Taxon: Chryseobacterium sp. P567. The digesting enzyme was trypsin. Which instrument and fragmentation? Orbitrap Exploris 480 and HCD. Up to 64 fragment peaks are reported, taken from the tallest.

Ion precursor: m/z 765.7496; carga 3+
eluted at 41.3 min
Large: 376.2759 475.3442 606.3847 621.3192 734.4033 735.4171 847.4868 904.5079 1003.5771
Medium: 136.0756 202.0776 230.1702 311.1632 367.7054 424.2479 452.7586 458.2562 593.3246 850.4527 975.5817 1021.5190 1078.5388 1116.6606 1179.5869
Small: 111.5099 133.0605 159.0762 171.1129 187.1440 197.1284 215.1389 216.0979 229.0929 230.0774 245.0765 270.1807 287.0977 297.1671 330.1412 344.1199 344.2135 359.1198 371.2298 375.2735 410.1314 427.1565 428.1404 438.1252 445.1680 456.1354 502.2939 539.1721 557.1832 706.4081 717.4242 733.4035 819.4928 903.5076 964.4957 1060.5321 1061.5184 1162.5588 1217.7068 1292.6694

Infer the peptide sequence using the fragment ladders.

Precursor at m/z 765.7496 and 3+, hence neutral mass 2294.227 Da.

y-ion series, C-terminus onward, starting at 19.018 (water plus a proton):
y1 376.2759: +357.2581 = K(+229.16)
y2 475.3442: +99.0683 = V
y3 606.3847: +131.0405 = M
y5 850.4527: +244.0680 = a gap that may be D + E (this step gives no order)
y6 964.4957: +114.0430 = N
y7 1021.5190: +57.0233 = G
y8 1078.5388: +57.0198 = G
y9 1179.5869: +101.0481 = T
y10 1292.6694: +113.0825 = L/I
Subtract the last y ion from the whole peptide (MH+): 1002.56 = a gap (residues unknown)

Take a proton (1.007) as the start and read the b series from the N-terminus:
b1 344.2135: +343.2062 = N with the terminal +229.16
b2 458.2562: +114.0427 = N
b3 621.3192: +163.0630 = Y
b4 734.4033: +113.0841 = L/I
b5 847.4868: +113.0835 = L/I
b6 904.5079: +57.0211 = G
b7 1003.5771: +99.0692 = V
b8 1116.6606: +113.0835 = L/I
b9 1217.7068: +101.0462 = T

Result: [+229.1629]-NNYLLGVLTGGN{244.0680}MVK[+229.1629], incomplete where a mass is shown. Any L could be I.

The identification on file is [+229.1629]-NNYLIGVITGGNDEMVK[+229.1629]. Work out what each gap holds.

DE accounts for the 244.0680 gap (calc. 244.070).
The whole peptide comes to 2294.235 Da, against 2294.227 measured.

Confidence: fairly high
Alternative assignments: [+229.1629]-NNYIIGVITGGNDEMVK[+229.1629] (very low)
Annotated peaks (best match): {"904.5079": "b6", "734.4033": "b4", "376.2759": "y1", "1003.5771": "b7", "621.3192": "b3", "475.3442": "y2", "847.4868": "b5", "606.3847": "y3", "1078.5388": "y8", "1179.5869": "y9", "458.2562": "b2", "230.1702": "intact tag", "850.4527": "y5", "136.0756": "immonium Y", "975.5817": "a7", "1116.6606": "b8", "1021.5190": "y7", "593.3246": "a3", "706.4081": "a4", "215.1389": "int. IT", "964.4957": "y6", "1292.6694": "y10", "1061.5184": "y8-NH3", "1162.5588": "y9-NH3", "344.1199": "int. GGND", "159.0762": "int. TG", "230.0774": "int. ND", "819.4928": "a5", "1217.7068": "b9", "197.1284": "int. IT-H2O", "216.0979": "int. TGG", "229.0929": "int. GGN", "344.2135": "b1", "245.0765": "int. DE", "187.1440": "int. IT-CO", "171.1129": "int. IG", "371.2298": "int. GVIT", "287.0977": "int. GND", "330.1412": "int. TGGN", "359.1198": "int. NDE", "1060.5321": "y8-H2O", "270.1807": "int. IGV"}